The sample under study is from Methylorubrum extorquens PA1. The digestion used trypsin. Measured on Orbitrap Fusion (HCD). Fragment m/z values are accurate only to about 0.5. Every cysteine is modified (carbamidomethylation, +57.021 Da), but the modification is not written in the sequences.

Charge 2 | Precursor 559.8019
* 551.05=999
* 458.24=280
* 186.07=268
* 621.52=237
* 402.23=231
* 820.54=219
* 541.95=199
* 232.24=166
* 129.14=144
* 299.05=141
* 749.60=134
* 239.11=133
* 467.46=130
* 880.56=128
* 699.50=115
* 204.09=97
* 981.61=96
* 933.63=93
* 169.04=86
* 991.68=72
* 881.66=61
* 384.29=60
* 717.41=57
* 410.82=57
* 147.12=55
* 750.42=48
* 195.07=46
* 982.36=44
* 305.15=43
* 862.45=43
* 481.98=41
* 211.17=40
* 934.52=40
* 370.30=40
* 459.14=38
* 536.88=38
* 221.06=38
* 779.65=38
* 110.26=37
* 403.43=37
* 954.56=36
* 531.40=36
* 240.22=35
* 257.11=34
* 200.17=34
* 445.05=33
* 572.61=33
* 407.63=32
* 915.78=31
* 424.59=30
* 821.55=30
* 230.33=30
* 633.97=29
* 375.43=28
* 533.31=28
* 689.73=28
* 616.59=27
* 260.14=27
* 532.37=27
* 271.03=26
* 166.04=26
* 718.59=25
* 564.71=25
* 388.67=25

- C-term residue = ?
  Arginine, symbol R.

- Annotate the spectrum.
  b2-NH3 169.04
b2 186.07
y2 232.24
b3 299.05
b4 370.30
y4 458.24
y4 isotope 459.14
y8++ 467.46
prec-H2O++ 551.05
y5 621.52
y6 749.60
y6 isotope 750.42
y7 820.54
y7 isotope 821.55
y8 933.63
y8 isotope 934.52

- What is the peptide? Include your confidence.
  - GQIAKYPEGR (confident, 99%)

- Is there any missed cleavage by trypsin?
  n = 1; after K5.

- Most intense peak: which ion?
  The annotation at m/z 551.05 is prec-H2O++, which stands for the whole peptide after loss of water.